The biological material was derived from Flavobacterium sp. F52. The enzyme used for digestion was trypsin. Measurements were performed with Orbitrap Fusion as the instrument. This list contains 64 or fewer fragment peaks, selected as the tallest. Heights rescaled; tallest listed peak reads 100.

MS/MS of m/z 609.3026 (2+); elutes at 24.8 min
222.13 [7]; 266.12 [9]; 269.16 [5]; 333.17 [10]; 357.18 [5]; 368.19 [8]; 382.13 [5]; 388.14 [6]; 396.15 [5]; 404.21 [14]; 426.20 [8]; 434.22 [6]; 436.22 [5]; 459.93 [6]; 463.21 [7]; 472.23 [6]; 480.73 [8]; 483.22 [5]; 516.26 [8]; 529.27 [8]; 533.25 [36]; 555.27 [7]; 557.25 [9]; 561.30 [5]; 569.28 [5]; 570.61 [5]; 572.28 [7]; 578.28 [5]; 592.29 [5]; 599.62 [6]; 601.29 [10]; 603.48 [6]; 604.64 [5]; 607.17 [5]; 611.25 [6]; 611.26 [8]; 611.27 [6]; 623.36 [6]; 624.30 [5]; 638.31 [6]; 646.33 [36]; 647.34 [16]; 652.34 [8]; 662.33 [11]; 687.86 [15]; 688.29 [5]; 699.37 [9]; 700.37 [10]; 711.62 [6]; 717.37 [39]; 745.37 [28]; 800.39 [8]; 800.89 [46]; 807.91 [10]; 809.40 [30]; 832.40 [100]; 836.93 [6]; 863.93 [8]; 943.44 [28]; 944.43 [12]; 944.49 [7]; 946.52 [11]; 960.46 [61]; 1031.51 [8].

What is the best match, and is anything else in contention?
GSIQDAIEAGEK
Reliability: firm

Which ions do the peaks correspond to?
333.17 y(3)
404.21 y(4)
533.25 y(5)
646.33 y(6)
717.37 y(7)
832.40 y(8)
960.46 y(9)
480.73 y(9)++
943.44 y(9)-NH3
572.28 y(11)-NH3++
368.19 b(4)-H2O
483.22 b(5)-H2O